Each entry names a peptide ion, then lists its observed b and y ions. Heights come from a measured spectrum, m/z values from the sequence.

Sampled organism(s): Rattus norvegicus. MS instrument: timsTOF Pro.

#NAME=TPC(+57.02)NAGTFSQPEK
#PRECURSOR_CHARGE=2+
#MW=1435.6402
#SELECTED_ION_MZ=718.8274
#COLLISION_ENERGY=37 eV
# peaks
• 359.138/67 "b3"
• 373.208/72 "y3"
• 473.181/54 "b4"
• 501.267/30 "y4"
• 544.218/76 "b5"
• 588.299/29 "y5"
• 601.240/64 "b6"
• 702.288/84 "b7"
• 735.367/55 "y6"
• 836.415/46 "y7"
• 893.436/100 "y8"
• 964.473/76 "y9"
• 1078.516/70 "y10"
• 1238.547/45 "y11"
$$$$

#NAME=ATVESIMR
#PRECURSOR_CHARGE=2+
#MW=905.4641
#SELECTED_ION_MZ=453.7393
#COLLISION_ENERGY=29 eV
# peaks
• 272.160/4 "b3"
• 401.203/5 "b4"
• 506.276/52 "y4"
• 601.319/4 "b6"
• 635.318/100 "y5"
• 734.387/59 "y6"
• 835.434/16 "y7"
$$$$

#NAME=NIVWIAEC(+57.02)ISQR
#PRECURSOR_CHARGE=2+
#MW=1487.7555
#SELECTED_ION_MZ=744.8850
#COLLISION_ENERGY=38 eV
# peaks
• 228.134/100 "b2"
• 327.203/27 "b3"
• 390.210/62 "y3"
• 513.282/31 "b4"
• 663.324/58 "y5"
• 697.403/31 "b6"
• 792.367/69 "y6"
• 863.404/28 "y7"
• 976.488/33 "y8"
• 1162.567/63 "y9"
• 1261.636/60 "y10"
$$$$

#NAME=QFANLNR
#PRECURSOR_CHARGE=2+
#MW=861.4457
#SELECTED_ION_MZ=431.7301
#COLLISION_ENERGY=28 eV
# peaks
• 276.134/39 "b2"
• 289.162/27 "y2"
• 402.246/36 "y3"
• 516.289/47 "y4"
• 587.326/100 "y5"
• 688.341/44 "b6"
• 734.394/47 "y6"
$$$$